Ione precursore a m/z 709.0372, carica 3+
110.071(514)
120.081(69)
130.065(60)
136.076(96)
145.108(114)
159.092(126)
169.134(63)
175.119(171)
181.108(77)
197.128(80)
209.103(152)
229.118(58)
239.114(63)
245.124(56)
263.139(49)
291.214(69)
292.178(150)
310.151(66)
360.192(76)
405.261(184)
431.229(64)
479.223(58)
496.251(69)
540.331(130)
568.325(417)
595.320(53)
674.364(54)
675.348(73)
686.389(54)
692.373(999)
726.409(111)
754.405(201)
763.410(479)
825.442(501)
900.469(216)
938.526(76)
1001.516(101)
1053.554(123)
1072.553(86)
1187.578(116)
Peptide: [iTRAQ4plex]-FLYWAIDATHAPVYASR 0.99
Mods: an iTRAQ 4-plex tag on the N-terminus | Theoretical neutral mass: 2124.0914 Da | Precursor error: -0.8 ppm | Explained intensity: 97% | Protein: N-acetylgalactosamine-6-sulfatase (Galns, Q571E4) | Taxon: Mus musculus | Order taken from the database: Y14-S16
Assignments: 175.12: y1+, 496.25: y4+, 595.32: y5+, 692.37: y6+, 763.41: y7+, 900.47: y8+, 1001.52: y9+, 1072.55: y10+, 1187.58: y11+, 292.18: b1+, 405.26: b2+, 568.33: b3+, 754.41: b4+, 825.44: b5+, 938.53: b6+, 1053.55: b7+, 245.12: y2-NH3+, 479.22: y4-NH3+, 674.36: y6-H2O+, 675.35: y6-NH3+, 540.33: a3+, 726.41: a4+, 169.13: internal-PV-CO, 181.11: internal-HA-CO, 197.13: internal-PV, 209.10: internal-HA, 229.12: internal-ID, 239.11: internal-TH, 263.14: internal-VY, 310.15: internal-ATH, 360.19: internal-PVY, 431.23: internal-APVY, 110.07: H immonium, 120.08: F immonium, 136.08: Y immonium, 159.09: W immonium, 145.11: cleaved tag

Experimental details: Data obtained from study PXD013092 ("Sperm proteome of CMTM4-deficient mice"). The biological material was derived from Mus musculus. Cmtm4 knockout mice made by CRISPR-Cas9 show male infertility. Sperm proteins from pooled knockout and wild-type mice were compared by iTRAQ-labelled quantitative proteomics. Sample conditions: material: sperm; itraq mix: Cmtm4 knockout and wild type. The proteins underwent trypsin digestion. Spectra from Q Exactive.